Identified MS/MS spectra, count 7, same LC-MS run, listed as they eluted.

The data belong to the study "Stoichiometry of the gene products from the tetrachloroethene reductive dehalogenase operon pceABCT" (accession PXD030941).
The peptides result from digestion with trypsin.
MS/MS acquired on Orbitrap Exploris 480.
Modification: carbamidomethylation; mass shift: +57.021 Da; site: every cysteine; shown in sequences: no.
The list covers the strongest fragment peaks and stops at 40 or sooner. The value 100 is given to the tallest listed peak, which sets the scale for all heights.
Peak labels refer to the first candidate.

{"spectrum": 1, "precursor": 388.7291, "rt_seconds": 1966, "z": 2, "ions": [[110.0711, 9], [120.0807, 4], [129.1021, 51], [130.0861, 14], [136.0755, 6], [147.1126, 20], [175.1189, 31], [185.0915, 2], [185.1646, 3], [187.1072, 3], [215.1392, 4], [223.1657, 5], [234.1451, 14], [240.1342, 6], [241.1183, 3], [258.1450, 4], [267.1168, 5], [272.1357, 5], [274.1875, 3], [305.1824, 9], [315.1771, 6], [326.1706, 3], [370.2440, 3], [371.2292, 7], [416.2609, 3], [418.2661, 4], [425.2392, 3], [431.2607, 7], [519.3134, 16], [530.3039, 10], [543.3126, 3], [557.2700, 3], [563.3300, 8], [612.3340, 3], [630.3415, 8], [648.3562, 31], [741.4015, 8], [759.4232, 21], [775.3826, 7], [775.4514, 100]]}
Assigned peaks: y1 147.11 | y2 234.15 | y3 305.18 | y4 418.27 | y5 519.31 | y6 648.36 | b2 258.15 | b5 543.31 | b6 630.34 | y1-H2O 129.10 | y1-NH3 130.09 | b2-H2O 240.13 | b2-NH3 241.12 | b6-H2O 612.33
Top candidate: KETLASK, 99%
Error: -0.4 ppm
Cleavage: one end was not made by the enzyme

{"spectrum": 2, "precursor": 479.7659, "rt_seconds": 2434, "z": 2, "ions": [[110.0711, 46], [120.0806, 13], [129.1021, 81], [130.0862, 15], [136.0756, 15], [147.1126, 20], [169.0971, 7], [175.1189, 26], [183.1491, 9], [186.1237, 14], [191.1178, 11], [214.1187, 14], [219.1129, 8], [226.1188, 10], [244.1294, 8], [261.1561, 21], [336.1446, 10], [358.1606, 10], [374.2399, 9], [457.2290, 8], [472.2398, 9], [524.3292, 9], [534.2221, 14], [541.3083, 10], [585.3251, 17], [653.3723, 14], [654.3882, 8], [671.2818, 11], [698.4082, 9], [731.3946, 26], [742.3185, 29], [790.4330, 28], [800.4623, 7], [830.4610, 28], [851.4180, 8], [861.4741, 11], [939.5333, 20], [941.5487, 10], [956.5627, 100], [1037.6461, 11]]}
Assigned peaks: y1 175.12 | y4 524.33 | y5 653.37 | y6 790.43 | y7 861.47 | b2 169.10 | imm. H 110.07
Top candidate: PAHELVHR, 99%
Error: +2.9 ppm
Cleavage: one end was not made by the enzyme

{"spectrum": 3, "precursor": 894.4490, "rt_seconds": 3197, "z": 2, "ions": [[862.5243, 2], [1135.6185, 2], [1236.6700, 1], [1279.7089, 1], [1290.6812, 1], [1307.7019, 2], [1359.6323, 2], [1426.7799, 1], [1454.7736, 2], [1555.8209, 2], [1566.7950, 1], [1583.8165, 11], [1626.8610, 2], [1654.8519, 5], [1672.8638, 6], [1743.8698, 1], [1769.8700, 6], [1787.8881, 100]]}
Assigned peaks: b7 862.52 | b10 1135.62 | b11 1236.67 | b12 1307.70 | b13 1454.77 | b14 1583.82 | b15 1654.85 | b12-NH3 1290.68 | b14-NH3 1566.80 | a12 1279.71 | a13 1426.78 | a14 1555.82 | a15 1626.86 | prec 1787.89
Top candidate: RRPIPIEGSETAFEAD, 90%
Error: -0.9 ppm
Cleavage: one end was not made by the enzyme

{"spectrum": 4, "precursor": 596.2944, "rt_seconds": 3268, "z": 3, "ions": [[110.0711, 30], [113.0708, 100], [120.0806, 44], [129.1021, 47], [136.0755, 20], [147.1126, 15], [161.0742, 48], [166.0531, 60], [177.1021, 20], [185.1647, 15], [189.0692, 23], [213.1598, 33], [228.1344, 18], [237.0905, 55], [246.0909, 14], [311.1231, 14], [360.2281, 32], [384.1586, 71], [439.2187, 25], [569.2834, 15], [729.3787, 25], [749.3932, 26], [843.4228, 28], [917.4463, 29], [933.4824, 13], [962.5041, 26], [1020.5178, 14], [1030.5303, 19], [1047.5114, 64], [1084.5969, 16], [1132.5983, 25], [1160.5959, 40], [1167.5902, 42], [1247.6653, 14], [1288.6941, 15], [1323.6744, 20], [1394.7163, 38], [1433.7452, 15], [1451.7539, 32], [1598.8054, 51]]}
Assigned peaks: y2 311.12 | y3 439.22 | y8 917.45 | y9 1030.53 | y10 1167.59 | y12 1323.67 | y13 1394.72 | y15 1598.81 | b2 189.07 | b3 246.09 | a2 161.07 | AGV internal 228.13 | imm. H 110.07 | imm. F 120.08 | imm. Y 136.08
Top candidate: GMGFAGVHIGGHNIKYE, 99%
Error: -0.4 ppm
Cleavage: one end was not made by the enzyme

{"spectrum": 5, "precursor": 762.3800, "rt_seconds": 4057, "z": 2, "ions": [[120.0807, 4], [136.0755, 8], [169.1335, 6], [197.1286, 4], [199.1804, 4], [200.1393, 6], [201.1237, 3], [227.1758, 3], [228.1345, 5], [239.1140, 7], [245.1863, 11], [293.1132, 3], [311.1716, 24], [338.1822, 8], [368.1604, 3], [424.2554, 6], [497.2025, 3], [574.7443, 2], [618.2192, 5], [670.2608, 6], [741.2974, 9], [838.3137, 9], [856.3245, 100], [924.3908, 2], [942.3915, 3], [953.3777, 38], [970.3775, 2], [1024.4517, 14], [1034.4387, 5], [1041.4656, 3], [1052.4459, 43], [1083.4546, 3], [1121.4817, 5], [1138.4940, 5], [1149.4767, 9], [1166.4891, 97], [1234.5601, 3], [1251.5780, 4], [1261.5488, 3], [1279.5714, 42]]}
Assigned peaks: y2 245.19 | b2 239.11 | b3 338.18 | b6 670.26 | b7 741.30 | b8 856.32 | b9 953.38 | b10 1052.45 | b11 1166.49 | b12 1279.57 | y2-H2O 227.18 | b8-H2O 838.31 | b10-H2O 1034.44 | b11-H2O++ 574.74 | a10 1024.45 | a11 1138.49 | a12 1251.58 | PV-CO internal 169.13 | PV internal 197.13 | NI-CO internal 200.14 | NI internal 228.13 | PVN internal 311.17 | PVNI internal 424.26
Top candidate: THVGCDADPVNILL, 99%
Error: +0.3 ppm
Cleavage: one end was not made by the enzyme

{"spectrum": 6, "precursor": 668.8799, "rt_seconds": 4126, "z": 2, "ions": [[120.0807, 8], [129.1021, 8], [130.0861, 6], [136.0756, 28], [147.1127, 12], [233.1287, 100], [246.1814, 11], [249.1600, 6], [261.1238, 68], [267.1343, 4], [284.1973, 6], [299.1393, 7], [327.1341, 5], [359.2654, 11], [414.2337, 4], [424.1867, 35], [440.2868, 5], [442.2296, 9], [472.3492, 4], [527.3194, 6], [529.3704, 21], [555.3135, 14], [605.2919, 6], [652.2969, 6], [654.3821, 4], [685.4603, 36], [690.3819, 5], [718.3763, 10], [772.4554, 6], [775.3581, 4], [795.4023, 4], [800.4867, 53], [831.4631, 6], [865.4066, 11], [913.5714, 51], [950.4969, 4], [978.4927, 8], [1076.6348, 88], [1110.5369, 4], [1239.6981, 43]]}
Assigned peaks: y1 147.11 | y2 246.18 | y3 359.27 | y4 472.35 | y5 529.37 | y7 685.46 | y8 800.49 | y9 913.57 | y10 1076.63 | y11 1239.70 | b2 261.12 | b3 424.19 | b5 652.30 | b8 865.41 | b9 978.49 | y1-H2O 129.10 | y1-NH3 130.09 | a2 233.13 | a9 950.50 | GLL internal 284.20 | YY-CO internal 299.14 | YY internal 327.13 | imm. Y 136.08
Top candidate: PYYIDGVGLLVK, 99%
Error: +1.1 ppm
Cleavage: one end was not made by the enzyme

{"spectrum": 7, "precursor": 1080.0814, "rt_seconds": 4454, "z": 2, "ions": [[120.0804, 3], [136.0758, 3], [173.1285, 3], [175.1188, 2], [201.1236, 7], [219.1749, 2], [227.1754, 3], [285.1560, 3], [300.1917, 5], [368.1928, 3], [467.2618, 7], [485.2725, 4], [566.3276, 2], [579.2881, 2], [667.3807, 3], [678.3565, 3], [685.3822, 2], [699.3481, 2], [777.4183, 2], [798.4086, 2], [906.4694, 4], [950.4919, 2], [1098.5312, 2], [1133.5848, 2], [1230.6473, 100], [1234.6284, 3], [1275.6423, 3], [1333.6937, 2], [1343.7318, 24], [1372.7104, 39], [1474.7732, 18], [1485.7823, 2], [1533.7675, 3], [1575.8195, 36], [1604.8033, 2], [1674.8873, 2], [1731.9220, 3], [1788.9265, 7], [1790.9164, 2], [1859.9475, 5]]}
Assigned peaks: y1 175.12 | y4 579.29 | y5 678.36 | y6 777.42 | y7 906.47 | y9 1133.58 | y10 1230.65 | y11 1343.73 | y12 1474.77 | y13 1575.82 | y14 1674.89 | y15 1731.92 | y16 1788.93 | b2 201.12 | b3 300.19 | b6 485.27 | b8 685.38 | b6-H2O 467.26 | b7-H2O 566.33 | b8-H2O 667.38 | a2 173.13 | VAGG internal 285.16 | imm. F 120.08
Top candidate: SIVAGGVTMLPNIEVVEQFR, 99%
Error: +1.2 ppm
Cleavage: one end was not made by the enzyme